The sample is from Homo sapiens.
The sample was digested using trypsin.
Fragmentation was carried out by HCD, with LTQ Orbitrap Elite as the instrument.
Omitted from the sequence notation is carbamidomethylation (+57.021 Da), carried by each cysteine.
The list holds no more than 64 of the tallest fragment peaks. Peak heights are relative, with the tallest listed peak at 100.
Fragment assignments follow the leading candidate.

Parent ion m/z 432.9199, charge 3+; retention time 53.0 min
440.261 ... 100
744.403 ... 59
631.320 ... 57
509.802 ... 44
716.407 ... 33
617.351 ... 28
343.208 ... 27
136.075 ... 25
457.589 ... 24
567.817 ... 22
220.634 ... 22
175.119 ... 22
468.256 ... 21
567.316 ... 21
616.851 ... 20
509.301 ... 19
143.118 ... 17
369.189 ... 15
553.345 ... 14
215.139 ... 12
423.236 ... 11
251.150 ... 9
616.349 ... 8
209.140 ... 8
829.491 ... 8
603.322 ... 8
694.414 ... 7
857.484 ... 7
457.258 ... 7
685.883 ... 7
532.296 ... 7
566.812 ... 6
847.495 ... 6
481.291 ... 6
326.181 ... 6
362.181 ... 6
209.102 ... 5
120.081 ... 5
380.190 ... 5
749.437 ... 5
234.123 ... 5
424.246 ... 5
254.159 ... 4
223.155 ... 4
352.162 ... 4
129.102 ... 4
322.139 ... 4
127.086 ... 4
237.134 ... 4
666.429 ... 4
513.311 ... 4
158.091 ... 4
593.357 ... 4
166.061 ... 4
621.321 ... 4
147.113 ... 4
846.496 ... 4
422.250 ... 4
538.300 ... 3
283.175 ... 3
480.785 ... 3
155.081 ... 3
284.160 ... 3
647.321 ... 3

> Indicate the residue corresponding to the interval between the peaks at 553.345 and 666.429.
The gap is 113.084, which matches leucine or isoleucine (L/I), residue mass 113.084.

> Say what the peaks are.
175.119 -> y1+ +R | 343.208 -> y3+ +PA | 440.261 -> y4+ +P | 220.634 -> y4++ | 553.345 -> y5+ +L | 666.429 -> y6+ +L | 829.491 -> y7+ +Y | 254.159 -> b2+ +RP | 369.189 -> b3+ +D | 468.256 -> b4+ +V | 631.320 -> b5+ +Y | 744.403 -> b6+ +L | 857.484 -> b7+ +L | 158.091 -> y1-NH3+ | 326.181 -> y3-NH3+ | 422.250 -> y4-H2O+ | 423.236 -> y4-NH3+ | 237.134 -> b2-NH3+ | 352.162 -> b3-NH3+ | 603.322 -> a5+ | 716.407 -> a6+ | 136.075 -> immonium Y

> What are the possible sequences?
RPDVYLLPPAR
Reliability: secure
Next best: none close

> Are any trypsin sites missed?
No missed cleavages.

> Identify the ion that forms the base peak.
That peak, m/z 440.261, is y4+: the last 4 residues (PPAR), charge 1+.

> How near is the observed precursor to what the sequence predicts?
The calculated m/z is 432.9189, so the error is +2.2 ppm.